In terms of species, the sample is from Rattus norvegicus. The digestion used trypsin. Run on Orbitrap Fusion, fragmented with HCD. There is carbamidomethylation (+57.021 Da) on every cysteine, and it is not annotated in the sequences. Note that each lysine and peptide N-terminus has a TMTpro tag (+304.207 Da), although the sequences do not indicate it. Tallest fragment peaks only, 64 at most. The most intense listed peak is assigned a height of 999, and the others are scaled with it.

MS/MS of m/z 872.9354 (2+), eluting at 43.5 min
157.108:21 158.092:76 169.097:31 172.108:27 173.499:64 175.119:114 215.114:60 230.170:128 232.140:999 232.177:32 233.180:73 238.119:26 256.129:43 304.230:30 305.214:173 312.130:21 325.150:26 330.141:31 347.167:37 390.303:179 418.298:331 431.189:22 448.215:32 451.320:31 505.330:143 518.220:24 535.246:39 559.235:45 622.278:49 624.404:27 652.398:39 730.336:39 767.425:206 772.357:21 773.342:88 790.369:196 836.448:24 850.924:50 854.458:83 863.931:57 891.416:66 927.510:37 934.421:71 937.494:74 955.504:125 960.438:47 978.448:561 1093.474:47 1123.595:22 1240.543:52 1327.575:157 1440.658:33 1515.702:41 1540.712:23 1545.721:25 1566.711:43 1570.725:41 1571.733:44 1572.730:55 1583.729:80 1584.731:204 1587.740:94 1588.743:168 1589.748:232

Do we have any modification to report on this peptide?
Negative.

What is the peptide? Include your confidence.
LSFDSTPASSTDGR (confidence 99%)

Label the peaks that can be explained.
| m/z | ion |
|---|---|
| 157.11 | y1-18 |
| 158.09 | y1-17 |
| 169.10 | int PA |
| 175.12 | y1 |
| 215.11 | y2-17 |
| 232.14 | y2 |
| 238.12 | int PAS-18 |
| 256.13 | int PAS |
| 305.21 | intact tag |
| 330.14 | y3-17 |
| 347.17 | y3 |
| 390.30 | a1 |
| 418.30 | b1 |
| 431.19 | y4-17 |
| 448.22 | y4 |
| 505.33 | b2 |
| 518.22 | y5-17 |
| 535.25 | y5 |
| 559.24 | int PASSTD |
| 622.28 | y6 |
| 624.40 | a3 |
| 652.40 | b3 |
| 767.43 | b4 |
| 772.36 | y8-18 |
| 773.34 | y8-17 |
| 790.37 | y8 |
| 836.45 | b5-18 |
| 854.46 | b5 |
| 863.93 | precursor-18^2 |
| 891.42 | y9 |
| 927.51 | a6 |
| 937.49 | b6-18 |
| 955.50 | b6 |
| 960.44 | y10-18 |
| 978.45 | y10 |
| 1093.47 | y11 |
| 1123.60 | b8 |
| 1240.54 | y12 |
| 1327.58 | y13 |

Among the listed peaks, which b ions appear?
b1, b2, b3, b4, b5, b6 and b8.